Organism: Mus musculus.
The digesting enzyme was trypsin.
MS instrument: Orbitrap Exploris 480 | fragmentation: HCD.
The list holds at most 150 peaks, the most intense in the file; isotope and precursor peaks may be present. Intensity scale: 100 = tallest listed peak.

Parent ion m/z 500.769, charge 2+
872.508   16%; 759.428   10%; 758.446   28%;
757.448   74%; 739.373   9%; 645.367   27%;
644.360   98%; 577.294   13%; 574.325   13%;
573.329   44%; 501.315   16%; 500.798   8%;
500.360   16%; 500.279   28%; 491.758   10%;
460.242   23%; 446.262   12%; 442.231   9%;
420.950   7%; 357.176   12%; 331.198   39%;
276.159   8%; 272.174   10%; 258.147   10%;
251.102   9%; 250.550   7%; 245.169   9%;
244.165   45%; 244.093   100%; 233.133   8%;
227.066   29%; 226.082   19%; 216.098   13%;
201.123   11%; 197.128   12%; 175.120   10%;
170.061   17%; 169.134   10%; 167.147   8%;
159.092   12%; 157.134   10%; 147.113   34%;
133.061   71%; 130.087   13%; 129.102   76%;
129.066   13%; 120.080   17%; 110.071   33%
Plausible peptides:
#1 DQLALESPK (prob. 0.99)
Modified residues: none
Molecular formula: C43H73N11O16
Calculated monoisotopic mass: 999.5237 Da
Matched intensity: 63%
Bond coverage: 7 of 8
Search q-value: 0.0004
Protein: Large ribosomal subunit protein eL18 (Rpl18, P35980)
Location: 124-132
Taxon: Mus musculus
Order not shown by the fragments: D1-Q2
Annotation: 129.102 y1-18; 130.087 y1-17; 147.113 y1; 216.098 a2; 226.082 b2-18; 227.066 b2-17; 244.093 b2; 244.165 y2; 245.169 y2+i; 331.198 y3; 357.176 b3; 442.231 y4-18; 460.242 y4; 491.758 p-18(2+); 573.329 y5; 644.360 y6; 645.367 y6+i; 739.373 b7-18; 757.448 y7; 758.446 y7+i